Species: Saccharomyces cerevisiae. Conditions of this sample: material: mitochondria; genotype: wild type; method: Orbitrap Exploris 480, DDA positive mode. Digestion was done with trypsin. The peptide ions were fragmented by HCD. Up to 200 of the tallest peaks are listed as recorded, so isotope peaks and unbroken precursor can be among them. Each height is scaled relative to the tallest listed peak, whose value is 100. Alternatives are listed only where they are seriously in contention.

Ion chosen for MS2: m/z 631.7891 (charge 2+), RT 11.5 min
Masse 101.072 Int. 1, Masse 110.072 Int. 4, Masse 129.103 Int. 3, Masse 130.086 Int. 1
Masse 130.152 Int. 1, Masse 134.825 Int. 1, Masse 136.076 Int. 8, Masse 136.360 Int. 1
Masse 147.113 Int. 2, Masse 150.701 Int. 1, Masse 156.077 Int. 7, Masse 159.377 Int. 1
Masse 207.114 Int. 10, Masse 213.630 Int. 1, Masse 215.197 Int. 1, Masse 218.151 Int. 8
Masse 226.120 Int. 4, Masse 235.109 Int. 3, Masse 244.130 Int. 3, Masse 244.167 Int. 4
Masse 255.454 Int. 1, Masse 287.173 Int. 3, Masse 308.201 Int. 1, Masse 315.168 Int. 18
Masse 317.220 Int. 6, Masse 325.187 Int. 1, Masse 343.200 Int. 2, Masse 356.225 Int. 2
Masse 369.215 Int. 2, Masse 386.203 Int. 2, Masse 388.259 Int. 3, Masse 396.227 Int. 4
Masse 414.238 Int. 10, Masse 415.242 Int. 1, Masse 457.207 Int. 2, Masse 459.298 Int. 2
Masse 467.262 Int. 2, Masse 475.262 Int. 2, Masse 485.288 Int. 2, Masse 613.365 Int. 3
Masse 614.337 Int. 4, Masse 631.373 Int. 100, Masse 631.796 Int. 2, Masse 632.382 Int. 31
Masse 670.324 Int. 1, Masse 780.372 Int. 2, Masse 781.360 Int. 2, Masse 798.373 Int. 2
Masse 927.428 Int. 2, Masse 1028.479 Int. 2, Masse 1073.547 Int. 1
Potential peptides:
- AYTEQNVETAH: 99%
Mods: none | Formula: C53H79N15O21 | Calculated monoisotopic mass: 1261.5575 Da | Matched intensity: 17% | Cleavages seen: 6 of 10 | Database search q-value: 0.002 | Protein: ATP synthase subunit H, mitochondrial (ATP14, Q12349) | Organism: Saccharomyces cerevisiae | Specificity: one end was not made by the enzyme
Peak annotations:
- 207.114: a2
- 136.076: immonium Y
- 156.077: y1
- 110.072: immonium H
- 235.109: b2
- 798.373: y7
- 927.428: y8
- 781.360: y7-NH3
- 457.207: y4
- 780.372: y7-H2O
- 1028.479: y9
- 670.324: y6
- 101.072: immonium Q